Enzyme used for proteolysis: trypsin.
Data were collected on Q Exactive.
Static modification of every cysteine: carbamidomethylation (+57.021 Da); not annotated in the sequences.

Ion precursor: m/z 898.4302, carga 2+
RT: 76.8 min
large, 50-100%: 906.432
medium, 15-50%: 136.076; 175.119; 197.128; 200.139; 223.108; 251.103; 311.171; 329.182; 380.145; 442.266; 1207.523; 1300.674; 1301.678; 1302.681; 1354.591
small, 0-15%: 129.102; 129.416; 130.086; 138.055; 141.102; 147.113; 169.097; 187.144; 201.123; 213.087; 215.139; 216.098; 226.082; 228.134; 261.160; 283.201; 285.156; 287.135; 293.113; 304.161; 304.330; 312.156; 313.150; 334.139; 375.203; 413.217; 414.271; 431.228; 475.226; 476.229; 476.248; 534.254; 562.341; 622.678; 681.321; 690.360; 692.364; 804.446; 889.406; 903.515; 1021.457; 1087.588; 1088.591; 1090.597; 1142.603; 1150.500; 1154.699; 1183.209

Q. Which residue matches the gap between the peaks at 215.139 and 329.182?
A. Between the peaks lies a gap of 114.043, matching asparagine (N), for which the residue mass is 114.043.

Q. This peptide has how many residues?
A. A total of 15 residues.

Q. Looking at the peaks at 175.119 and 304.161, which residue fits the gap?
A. Gap 129.042: glutamate (E), residue mass 129.043.

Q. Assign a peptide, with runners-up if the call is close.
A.
1) LTNLFGEDPQFTEER, confident

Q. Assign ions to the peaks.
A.
- 175.119: y1
- 187.144: a2
- 197.128: b2-H2O
- 200.139: NL-CO internal
- 213.087: DP internal
- 215.139: b2
- 216.098: TN internal
- 228.134: NL internal
- 261.160: LF internal
- 287.135: y2-NH3
- 304.161: y2
- 311.171: b3-H2O
- 312.156: b3-NH3
- 329.182: b3
- 334.139: FGE internal
- 375.203: NLF internal
- 414.271: a4
- 442.266: b4
- 476.248: TNLF internal
- 534.254: y4
- 681.321: y5
- 906.432: y7
- 1021.457: y8
- 1150.500: y9
- 1207.523: y10
- 1354.591: y11

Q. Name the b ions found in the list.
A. b2, b3 and b4.

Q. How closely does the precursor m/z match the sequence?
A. Error in ppm: +1.9 (calculated m/z 898.4285).

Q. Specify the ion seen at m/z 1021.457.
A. m/z: 1021.457 | Ion: y8 | Description: the last 8 residues (DPQFTEER), charge 1+